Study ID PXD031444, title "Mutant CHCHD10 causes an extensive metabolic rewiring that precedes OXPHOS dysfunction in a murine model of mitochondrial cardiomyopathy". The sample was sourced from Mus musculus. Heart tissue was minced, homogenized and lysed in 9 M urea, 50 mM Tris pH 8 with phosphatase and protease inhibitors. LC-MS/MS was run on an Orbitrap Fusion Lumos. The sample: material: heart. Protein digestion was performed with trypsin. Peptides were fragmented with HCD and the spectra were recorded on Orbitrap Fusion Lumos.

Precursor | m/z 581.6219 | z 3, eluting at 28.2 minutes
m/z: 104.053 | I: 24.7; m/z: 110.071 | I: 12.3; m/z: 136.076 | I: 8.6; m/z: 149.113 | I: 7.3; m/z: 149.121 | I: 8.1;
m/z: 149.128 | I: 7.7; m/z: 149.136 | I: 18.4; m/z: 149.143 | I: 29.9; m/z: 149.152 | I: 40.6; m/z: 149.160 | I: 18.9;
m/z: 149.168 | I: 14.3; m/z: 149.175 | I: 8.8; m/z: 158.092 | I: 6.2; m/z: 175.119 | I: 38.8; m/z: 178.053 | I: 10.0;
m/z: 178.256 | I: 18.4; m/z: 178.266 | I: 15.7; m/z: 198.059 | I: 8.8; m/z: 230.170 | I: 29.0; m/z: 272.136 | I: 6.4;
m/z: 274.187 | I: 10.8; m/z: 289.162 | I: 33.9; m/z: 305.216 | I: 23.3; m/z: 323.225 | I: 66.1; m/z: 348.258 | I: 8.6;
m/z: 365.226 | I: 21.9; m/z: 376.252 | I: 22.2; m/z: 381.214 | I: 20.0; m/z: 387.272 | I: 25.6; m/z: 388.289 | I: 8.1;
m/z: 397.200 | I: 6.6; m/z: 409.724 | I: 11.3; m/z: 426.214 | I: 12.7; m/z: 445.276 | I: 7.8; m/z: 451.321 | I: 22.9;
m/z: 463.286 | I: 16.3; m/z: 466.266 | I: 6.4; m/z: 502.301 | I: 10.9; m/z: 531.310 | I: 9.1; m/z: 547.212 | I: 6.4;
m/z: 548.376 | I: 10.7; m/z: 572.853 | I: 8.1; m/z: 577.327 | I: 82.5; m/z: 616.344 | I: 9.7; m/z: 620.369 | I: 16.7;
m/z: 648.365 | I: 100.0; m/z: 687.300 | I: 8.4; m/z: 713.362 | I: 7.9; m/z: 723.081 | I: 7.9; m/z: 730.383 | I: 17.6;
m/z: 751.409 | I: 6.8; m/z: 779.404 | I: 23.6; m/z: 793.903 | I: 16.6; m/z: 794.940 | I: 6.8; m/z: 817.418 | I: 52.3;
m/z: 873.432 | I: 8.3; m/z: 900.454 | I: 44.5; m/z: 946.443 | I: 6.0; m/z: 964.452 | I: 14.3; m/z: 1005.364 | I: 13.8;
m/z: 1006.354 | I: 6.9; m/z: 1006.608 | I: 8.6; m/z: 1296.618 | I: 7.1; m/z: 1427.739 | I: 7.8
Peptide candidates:
  [+304.2071]-ASNAMM[+15.9949]SNNDLVR - 99%
Mods: a TMTpro tag on the N-terminus and oxidation on M6; Formula: C63[13C]7H120N20[15N]2O25S2; Theoretical neutral mass: 1741.8412 Da; Error: +1.5 ppm; Explained intensity: 49%; Backbone bonds with an ion: 12 of 12; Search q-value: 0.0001; Taxon: Mus musculus; Measured neutral mass: 1741.844 Da; Residues the ladder does not order: none
Fragment ions:
  648.365 b4
  577.327 b3
  817.418 y7
  900.454 y8-CH4SO
  175.119 y1
  387.272 y3
  104.053 Imm-M
  779.404 b5
  305.216 whole tag
  376.252 b1
  730.383 y6
  620.369 a4
  463.286 b2
  964.452 y8
  502.301 y4
  274.187 y2
  616.344 y5
  348.258 a1
  713.362 y6-NH3
  445.276 b2-H2O
  751.409 a5
  158.092 y1-NH3
  946.443 y8-H2O